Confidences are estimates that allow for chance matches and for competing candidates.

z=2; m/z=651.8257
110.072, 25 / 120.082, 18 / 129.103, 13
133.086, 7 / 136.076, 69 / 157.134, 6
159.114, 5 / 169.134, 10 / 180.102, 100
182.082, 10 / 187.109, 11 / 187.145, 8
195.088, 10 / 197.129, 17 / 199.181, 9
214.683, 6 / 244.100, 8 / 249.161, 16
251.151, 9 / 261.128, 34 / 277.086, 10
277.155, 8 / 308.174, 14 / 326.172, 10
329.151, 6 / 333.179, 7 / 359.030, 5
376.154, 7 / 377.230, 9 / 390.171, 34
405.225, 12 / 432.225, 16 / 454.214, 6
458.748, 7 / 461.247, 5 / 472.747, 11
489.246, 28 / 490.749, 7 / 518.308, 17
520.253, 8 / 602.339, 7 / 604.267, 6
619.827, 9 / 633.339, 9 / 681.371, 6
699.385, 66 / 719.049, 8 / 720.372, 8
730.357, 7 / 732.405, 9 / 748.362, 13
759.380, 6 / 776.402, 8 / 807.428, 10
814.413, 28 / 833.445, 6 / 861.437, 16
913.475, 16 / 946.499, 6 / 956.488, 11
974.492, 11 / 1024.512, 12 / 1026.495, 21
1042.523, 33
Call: LM[Oxidation]EVDPIGHLY
Assignment confidence: near certain, 99%
Modifications: oxidation on M2
Monoisotopic mass: 1301.6326 Da
Intensity explained: 51%
Bond coverage: 7 of 10
From protein: Melanoma-associated antigen 3 (MAGEA3, P43357)
Position in protein: 166-176
Taxon: Homo sapiens
Neutral mass: 1301.637 Da
Assignments: [(110.072, "immonium H"), (136.076, "immonium Y"), (182.082, "y1"), (195.088, "internal GH"), (197.129, "b2-CH4SO"), (251.151, "internal HL"), (261.128, "b2"), (277.086, "internal M[Oxidation]E"), (277.155, "y2-H2O"), (308.174, "internal IGH"), (326.172, "b3-CH4SO"), (376.154, "internal M[Oxidation]EV"), (390.171, "b3"), (405.225, "internal PIGH"), (432.225, "y3"), (518.308, "internal PIGHL"), (602.339, "y5"), (604.267, "b5"), (619.827, "parent-CH4SO^2+"), (699.385, "y6"), (807.428, "b8-CH4SO"), (814.413, "b7"), (913.475, "y8"), (1024.512, "y9-H2O"), (1042.523, "y9")]

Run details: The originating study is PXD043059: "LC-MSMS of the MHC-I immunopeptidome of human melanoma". The sample was taken from Homo sapiens. Conditions of this sample: extract: MHC class I immunoprecipitated peptides. No protease step here; the peptides were measured undigested. Instrument of acquisition: orbitrap.